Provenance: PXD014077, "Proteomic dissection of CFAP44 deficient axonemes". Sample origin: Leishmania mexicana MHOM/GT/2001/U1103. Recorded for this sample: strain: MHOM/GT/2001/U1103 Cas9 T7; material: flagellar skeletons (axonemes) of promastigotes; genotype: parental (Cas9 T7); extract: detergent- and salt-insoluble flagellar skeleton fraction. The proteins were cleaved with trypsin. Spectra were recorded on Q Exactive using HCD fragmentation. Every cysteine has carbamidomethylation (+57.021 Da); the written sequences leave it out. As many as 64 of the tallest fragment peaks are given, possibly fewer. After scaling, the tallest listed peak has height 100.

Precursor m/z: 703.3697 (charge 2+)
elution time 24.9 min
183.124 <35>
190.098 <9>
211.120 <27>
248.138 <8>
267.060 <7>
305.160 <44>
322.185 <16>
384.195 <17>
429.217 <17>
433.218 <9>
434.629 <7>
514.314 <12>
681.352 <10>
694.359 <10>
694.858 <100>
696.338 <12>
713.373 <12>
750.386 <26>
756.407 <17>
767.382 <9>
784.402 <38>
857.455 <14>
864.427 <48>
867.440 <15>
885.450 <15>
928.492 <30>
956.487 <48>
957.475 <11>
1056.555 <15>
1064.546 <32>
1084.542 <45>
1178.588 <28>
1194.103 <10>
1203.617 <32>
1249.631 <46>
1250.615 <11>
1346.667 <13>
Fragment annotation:
* 694.858 = precursor-NH3^2
* 864.427 = y8
* 956.487 = b10
* 1249.631 = y12
* 1084.542 = b11
* 305.160 = y2-NH3
* 784.402 = b8
* 1064.546 = y10
* 928.492 = a10
* 1178.588 = y11
* 211.120 = b2-NH3
* 750.386 = y7
* 756.407 = a8
* 384.195 = b8-NH3^2
* 429.217 = b4
* 322.185 = y2
* 885.450 = b9
* 1056.555 = a11
* 867.440 = b9-H2O
* 857.455 = a9
* 696.338 = b7-NH3
* 713.373 = b7
* 694.359 = precursor-H2O^2
* 767.382 = b8-NH3
* 433.218 = y3-NH3
Candidate: RANSINGATAQFR, 99%
PTMs: none | Elemental formula: C58H96N22O19 | Calculated monoisotopic mass: 1404.7222 Da | Precursor mass error: +1.9 ppm | Matched intensity: 81% | Backbone bonds with an ion: 11 of 12 | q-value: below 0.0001 | Precursor neutral mass: 1404.725 Da | Order not shown by the fragments: F12-R13